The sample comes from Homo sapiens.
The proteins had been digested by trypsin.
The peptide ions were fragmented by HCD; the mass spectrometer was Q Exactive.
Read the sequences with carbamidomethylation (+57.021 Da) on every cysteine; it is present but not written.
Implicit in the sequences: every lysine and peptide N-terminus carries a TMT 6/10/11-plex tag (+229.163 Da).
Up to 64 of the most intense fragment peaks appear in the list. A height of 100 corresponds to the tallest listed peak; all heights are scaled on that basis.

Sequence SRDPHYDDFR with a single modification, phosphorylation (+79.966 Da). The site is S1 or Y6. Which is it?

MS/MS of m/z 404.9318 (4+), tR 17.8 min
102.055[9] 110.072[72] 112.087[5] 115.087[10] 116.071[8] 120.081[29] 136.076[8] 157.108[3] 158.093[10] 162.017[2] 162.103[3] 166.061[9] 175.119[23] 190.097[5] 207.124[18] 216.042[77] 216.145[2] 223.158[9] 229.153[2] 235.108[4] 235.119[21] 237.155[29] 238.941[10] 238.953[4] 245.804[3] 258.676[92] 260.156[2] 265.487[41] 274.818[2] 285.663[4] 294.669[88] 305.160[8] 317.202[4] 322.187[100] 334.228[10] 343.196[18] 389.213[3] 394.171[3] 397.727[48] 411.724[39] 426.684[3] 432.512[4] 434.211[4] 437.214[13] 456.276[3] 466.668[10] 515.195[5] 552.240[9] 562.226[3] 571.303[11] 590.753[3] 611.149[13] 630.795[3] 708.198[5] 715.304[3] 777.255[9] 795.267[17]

Modification at Y6 explains b2(2+) at 237.155, b3(2+) at 294.669 and b5(2+) at 411.724; modification at S1 does not. The answer is Y6, corresponding to SRDPHY(+79.97)DDFR.

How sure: confident, 99%
Identified fragments:
110.07  Imm-H
112.09  Imm-R-NH3
120.08  Imm-F
136.08  Imm-Y
157.11  y1-H2O
158.09  y1-NH3
175.12  y1
207.12  internal PH-CO
216.04  Imm-Y(ph)
235.12  internal PH
237.16  b2(2+)
274.82  b5(3+)
285.66  b3-H2O(2+)
294.67  b3(2+)
305.16  y2-NH3
317.20  b1
322.19  y2
343.20  b4(2+)
394.17  b7(3+)
411.72  b5(2+)
432.51  b8(3+)
437.21  y3
456.28  b2-NH3
466.67  y6(2+)
515.20  y7(2+)
552.24  y4
571.30  b3-NH3
590.75  b7(2+)
611.15  internal HY(+79.97)DD
708.20  internal PHY(+79.97)DD
777.26  y5-H2O
795.27  y5